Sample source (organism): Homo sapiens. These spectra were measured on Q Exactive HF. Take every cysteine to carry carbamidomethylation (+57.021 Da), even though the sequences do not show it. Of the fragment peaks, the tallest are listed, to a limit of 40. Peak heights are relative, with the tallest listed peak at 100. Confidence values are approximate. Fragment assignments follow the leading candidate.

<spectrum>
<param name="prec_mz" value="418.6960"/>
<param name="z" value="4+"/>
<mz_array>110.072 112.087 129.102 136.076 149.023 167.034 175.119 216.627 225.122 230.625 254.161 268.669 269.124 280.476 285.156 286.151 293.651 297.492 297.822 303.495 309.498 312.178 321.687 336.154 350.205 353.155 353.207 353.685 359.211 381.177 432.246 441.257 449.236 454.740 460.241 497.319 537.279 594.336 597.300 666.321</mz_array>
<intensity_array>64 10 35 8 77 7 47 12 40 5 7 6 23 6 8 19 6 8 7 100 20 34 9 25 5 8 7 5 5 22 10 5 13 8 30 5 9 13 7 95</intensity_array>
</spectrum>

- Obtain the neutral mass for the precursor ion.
  It comes to 1670.755 Da, via (m/z − 1.00728) × 4.

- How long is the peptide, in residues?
  Number of residues: 13.

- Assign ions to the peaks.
  175.12,y1 +R
312.18,y2 +H
449.24,y3 +H
225.12,y3++
293.65,y4++ +H
336.15,y7+++ +PRS[Phospho]
286.15,b2 +ER
666.32,b6
460.24,b8++ +PR
454.74,y7-H3PO4++
269.12,b2-NH3
254.16,internal RP
381.18,internal PPAD
537.28,internal PADPR
110.07,immonium H
112.09,immonium R-NH3

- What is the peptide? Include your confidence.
  ERPPADPRS[Phospho]HHHR (confident)

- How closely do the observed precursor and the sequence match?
  Calc. m/z 418.6958, error +0.6 ppm.

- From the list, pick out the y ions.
  y1, y2, y3, y4 and y7.

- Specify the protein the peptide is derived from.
  Lipolysis-stimulated lipoprotein receptor (LSR, Q86X29), residues 558 to 570.

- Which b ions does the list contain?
  b2, b6 and b8.